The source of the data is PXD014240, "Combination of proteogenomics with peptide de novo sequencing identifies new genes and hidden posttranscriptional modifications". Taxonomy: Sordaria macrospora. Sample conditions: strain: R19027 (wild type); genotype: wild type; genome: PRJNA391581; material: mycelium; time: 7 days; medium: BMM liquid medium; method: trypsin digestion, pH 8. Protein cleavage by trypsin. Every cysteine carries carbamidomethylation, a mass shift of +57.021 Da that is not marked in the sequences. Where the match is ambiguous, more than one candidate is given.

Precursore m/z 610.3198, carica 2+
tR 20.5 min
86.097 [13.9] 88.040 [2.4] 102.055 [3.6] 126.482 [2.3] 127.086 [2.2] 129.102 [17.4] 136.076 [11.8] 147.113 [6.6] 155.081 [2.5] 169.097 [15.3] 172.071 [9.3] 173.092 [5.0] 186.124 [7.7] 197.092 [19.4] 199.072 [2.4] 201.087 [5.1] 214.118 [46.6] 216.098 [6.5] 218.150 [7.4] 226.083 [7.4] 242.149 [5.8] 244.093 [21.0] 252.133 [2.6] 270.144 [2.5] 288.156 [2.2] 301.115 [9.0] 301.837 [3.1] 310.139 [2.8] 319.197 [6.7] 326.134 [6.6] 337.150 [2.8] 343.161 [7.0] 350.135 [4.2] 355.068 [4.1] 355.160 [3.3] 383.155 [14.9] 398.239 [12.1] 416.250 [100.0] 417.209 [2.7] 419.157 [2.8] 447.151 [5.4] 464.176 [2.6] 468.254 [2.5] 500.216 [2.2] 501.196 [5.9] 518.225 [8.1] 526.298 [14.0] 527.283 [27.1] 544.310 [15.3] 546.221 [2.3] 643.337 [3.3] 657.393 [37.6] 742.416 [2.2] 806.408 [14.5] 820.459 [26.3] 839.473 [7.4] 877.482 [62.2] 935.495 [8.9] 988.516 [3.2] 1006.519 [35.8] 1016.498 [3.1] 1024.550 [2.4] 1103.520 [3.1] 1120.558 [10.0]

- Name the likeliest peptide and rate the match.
  1. VNEGYIQPTAK (confidence 0.99)

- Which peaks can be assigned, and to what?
  86.10: imm L/I; 102.06: imm E; 129.10: y1-18; 136.08: imm Y; 147.11: y1; 155.08: internal-TA-18; 173.09: internal-TA; 186.12: a2; 197.09: b2-17; 214.12: b2; 216.10: internal-NE-28; 218.15: y2; 226.08: internal-NE-18; 242.15: internal-IQ; 244.09: internal-NE; 252.13: internal-PTA-18; 270.14: internal-PTA; 301.12: internal-NEG; 319.20: y3; 326.13: b3-17; 343.16: b3; 350.14: internal-EGY; 383.16: b4-17; 398.24: y4-18; 416.25: y4; 464.18: internal-NEGY; 526.30: y5-18; 527.28: y5-17; 544.31: y5; 546.22: b5-17; 657.39: y6; 820.46: y7; 877.48: y8; 988.52: y9-18; 1006.52: y9; 1120.56: y10

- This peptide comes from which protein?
  Arf-GAP domain-containing protein (SMACR_04786, A0A8S9A0T4), residues 257 to 267.

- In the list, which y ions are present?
  y1, y2, y3, y4, y5, y6, y7, y8, y9 and y10.